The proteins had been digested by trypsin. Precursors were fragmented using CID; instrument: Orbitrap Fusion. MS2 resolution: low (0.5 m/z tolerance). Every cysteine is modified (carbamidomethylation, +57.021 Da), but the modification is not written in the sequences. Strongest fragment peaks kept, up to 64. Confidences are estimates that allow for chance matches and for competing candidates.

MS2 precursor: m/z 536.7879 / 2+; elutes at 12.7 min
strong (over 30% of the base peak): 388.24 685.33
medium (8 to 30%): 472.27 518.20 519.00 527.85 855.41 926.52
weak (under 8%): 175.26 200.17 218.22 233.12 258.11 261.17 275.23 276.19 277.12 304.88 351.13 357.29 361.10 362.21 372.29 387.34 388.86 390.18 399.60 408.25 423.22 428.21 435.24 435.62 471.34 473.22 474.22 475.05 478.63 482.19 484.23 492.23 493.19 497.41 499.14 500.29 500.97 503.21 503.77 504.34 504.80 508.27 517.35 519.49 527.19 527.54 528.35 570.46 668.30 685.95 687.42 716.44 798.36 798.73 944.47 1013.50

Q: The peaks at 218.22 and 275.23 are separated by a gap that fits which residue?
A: The gap comes to 57.01. The residue that fits is glycine (G), residue mass 57.02.

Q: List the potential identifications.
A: RAEAAADIGAK, probability 0.99

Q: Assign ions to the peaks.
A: y(2) = 218.22, y(3)-NH3 = 258.11, y(3) = 275.23, b(3) = 357.29, y(4) = 388.24, y(9)++ = 423.22, b(5)-NH3 = 482.19, precursor-H2O++ = 527.85, b(7)-NH3 = 668.30, b(7) = 685.33, y(8) = 716.44, b(8) = 798.36, b(9) = 855.41, b(10) = 926.52

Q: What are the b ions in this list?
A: b3, b7, b8, b9 and b10.

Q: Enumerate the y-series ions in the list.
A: y2, y3, y4, y8 and y9.

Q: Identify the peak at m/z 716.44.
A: The annotation at m/z 716.44 is y(8), which stands for the last 8 residues (AAADIGAK), charge 1+.